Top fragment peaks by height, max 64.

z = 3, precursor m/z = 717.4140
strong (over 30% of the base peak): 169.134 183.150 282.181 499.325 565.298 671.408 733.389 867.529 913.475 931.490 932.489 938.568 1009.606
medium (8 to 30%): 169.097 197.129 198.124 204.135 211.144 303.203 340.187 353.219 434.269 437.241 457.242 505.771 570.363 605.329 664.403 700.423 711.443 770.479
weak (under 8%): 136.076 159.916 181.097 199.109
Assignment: (+57.02)-APPIEPAPTPIAAPVTAPVVGK (uncertain); or APPIE(+57.02)PAPTPIAAPVTAPVVGK (outside chance)
Positional isomers that this scan does not fully resolve.
Measured neutral mass: 2149.220 Da
Fragment assignments (first sequence): 169.097 (internal PA), 169.134 (internal PV-CO), 181.097 (internal PT-H2O), 183.150 (internal PI-CO), 197.129 (internal PV), 198.124 (a2), 199.109 (internal PT), 204.135 (y2), 211.144 (internal PI), 282.181 (internal PIA), 303.203 (y3), 340.187 (internal PIE), 353.219 (internal PIAA), 434.269 (y9++), 437.241 (internal PPIE), 499.325 (y5), 565.298 (b5), 570.363 (y6), 605.329 (internal PPIEPA), 671.408 (y7), 700.423 (y15-H2O++), 733.389 (b7), 770.479 (y8), 867.529 (y9), 913.475 (b9-H2O), 931.490 (b9), 932.489 (b9 isotope), 938.568 (y10), 1009.606 (y11)

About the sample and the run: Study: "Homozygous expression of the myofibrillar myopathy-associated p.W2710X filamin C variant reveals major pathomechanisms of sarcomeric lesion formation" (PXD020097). The biological source of the sample is Mus musculus. Sample conditions: material: soleus muscle fiber sarcoplasm, laser-microdissected; extract: tryptic digest. Peptides were generated by digestion with trypsin. What were the spectra measured on? Q Exactive.